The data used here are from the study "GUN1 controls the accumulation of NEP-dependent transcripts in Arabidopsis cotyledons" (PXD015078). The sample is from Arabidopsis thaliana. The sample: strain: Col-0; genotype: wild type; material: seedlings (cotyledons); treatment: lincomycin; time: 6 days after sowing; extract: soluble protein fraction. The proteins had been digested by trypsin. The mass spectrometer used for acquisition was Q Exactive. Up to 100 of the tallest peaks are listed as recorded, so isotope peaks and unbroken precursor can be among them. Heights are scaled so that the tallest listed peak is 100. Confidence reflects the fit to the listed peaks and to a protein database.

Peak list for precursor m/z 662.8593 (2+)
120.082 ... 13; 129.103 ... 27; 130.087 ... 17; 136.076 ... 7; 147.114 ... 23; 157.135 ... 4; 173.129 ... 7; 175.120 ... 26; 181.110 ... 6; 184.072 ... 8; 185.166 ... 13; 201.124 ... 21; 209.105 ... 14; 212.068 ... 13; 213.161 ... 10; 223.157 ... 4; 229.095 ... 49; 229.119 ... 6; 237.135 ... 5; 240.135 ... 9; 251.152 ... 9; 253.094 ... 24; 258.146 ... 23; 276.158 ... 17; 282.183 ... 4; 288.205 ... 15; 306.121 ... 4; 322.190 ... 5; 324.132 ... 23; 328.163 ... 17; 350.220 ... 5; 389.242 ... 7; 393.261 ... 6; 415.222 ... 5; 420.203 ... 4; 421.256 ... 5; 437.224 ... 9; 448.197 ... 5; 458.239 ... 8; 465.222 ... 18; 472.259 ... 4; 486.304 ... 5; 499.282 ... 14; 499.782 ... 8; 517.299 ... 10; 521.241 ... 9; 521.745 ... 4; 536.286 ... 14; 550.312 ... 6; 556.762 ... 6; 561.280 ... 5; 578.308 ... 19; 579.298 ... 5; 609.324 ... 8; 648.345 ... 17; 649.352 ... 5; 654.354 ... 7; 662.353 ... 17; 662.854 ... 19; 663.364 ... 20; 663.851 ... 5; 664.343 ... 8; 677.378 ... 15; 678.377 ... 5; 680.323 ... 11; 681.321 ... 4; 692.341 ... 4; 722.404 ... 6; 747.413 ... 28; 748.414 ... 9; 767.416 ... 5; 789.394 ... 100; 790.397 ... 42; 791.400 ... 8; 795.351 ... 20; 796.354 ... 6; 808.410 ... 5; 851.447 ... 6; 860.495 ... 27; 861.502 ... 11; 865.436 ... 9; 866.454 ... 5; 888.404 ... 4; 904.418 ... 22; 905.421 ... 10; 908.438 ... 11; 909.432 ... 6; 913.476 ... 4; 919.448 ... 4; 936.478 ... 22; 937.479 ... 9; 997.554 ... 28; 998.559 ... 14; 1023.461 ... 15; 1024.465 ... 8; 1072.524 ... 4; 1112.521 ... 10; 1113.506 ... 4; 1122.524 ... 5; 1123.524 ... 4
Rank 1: NNVHLVMGAIEK
ID confidence: 99%
Modified residues: none; Precursor error: +5.4 ppm; Explained intensity: 41%; Bond coverage: 10 of 11; Residues whose order the peaks leave open: none
Fragment ions:
ion	m/z
b2	229.095
y9	997.554
y7	747.413
y1-H2O	129.103
y8	860.495
y1	147.114
y2-H2O	258.146
b9	936.478
b5	578.308
b4	465.222
b3	328.163
y6	648.345
y2	276.158
y1-NH3	130.087
b6	677.378
y9 13C	998.559
y9++	499.282
b2-NH3	212.068
y8 13C	861.502
y5	517.299
b9 13C	937.479
b8	865.436
y7 13C	748.414
y9++ 13C	499.782
y3	389.242
p-NH3++	654.354
a5	550.312
int(VHL)	350.220
y6 13C	649.352
b6 13C	678.377
b5-NH3	561.280
b4-NH3	448.197
b7	808.410
b9-NH3	919.448